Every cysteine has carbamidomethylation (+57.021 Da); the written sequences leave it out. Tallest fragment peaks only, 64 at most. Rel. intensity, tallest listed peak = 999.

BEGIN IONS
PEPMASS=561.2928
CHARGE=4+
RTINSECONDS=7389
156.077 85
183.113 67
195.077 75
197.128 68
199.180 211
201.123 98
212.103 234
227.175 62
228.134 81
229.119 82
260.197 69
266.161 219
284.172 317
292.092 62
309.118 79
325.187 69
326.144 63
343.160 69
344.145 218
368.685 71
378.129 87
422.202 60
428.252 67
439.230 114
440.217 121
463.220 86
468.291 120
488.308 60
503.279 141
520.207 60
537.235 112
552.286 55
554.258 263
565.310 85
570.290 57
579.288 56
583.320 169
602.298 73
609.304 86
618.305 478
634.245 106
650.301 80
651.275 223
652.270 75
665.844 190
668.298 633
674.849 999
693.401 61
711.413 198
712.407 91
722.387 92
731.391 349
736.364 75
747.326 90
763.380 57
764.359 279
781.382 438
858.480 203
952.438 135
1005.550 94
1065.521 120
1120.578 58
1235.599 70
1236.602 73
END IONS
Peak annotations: 284.172 y2 +HK | 468.291 y4 +AI | 583.320 y5 +D | 711.413 y6 +K | 858.480 y7 +F | 1005.550 y8 +F | 503.279 y8²⁺ | 1120.578 y9 +D | 1235.599 y10 +D | 618.305 y10²⁺ | 674.849 y11²⁺ +L | 731.391 y12²⁺ +L | 212.103 b2 +NP | 326.144 b3 +N | 439.230 b4 +L | 554.258 b5 +D | 668.298 b6 +N | 781.382 b7 +L | 266.161 y2-H2O | 565.310 y5-H2O | 693.401 y6-H2O | 609.304 y10-H2O²⁺ | 665.844 y11-H2O²⁺ | 722.387 y12-H2O²⁺ | 195.077 b2-NH3 | 309.118 b3-NH3 | 422.202 b4-NH3 | 537.235 b5-NH3 | 651.275 b6-NH3 | 763.380 b7-H2O | 764.359 b7-NH3 | 199.180 LL-CO internal | 201.123 LD-CO internal | 227.175 LL internal | 228.134 NL internal | 229.119 LD internal | 325.187 PNL internal | 343.160 NLD internal | 344.145 LDD internal | 378.129 DDF internal | 428.252 KDAI internal | 440.217 PNLD internal | 1236.602 y10 13C
ID: NPNLDNLLLDDFFKDAIHK
Match confidence: 99%
Calculated mass: 2241.1430 Da
Cleavages seen: 15 of 18
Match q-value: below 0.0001

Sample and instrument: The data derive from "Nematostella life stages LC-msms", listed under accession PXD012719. Sample source (organism): Nematostella vectensis. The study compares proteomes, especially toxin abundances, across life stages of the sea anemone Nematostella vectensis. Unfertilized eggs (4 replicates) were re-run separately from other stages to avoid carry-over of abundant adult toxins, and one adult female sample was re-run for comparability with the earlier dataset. Digestion enzyme: trypsin. Acquisition details: instrument Q Exactive, fragmentation HCD.